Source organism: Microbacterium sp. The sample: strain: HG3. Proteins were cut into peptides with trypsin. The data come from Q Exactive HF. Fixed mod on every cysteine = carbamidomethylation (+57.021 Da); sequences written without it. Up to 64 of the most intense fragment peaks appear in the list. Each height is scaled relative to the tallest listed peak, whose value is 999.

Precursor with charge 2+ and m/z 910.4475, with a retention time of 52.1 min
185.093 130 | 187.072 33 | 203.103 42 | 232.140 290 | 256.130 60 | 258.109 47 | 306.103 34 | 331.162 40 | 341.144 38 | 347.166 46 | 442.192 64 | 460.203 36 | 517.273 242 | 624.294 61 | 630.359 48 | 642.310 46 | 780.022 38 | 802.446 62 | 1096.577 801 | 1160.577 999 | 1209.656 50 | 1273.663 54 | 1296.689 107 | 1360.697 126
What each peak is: 232.14 (y2 +GR), 347.17 (y3 +D), 517.27 (y5 +GL), 630.36 (y6 +I), 802.45 (y8 +TA), 1160.58 (y11 +PNM(ox)), 1273.66 (y12 +L), 1360.70 (y13 +S), 203.10 (b2 +TT), 331.16 (b4 +AG), 460.20 (b5 +E), 1096.58 (y11-CH4SO), 1209.66 (y12-CH4SO), 1296.69 (y13-CH4SO), 185.09 (b2-H2O), 256.13 (b3-H2O), 442.19 (b5-H2O), 642.31 (b7-H2O), 187.07 (int GE), 258.11 (int AGE)
ID: TTAGESLPNM(ox)TAIGLDGR
ID confidence: firm
Precursor error: +1.2 ppm; Precursor neutral mass: 1818.880 Da; Residues the ladder does not order: A3-G4, P8-M10, T11-A12, G14-L15, G17-R18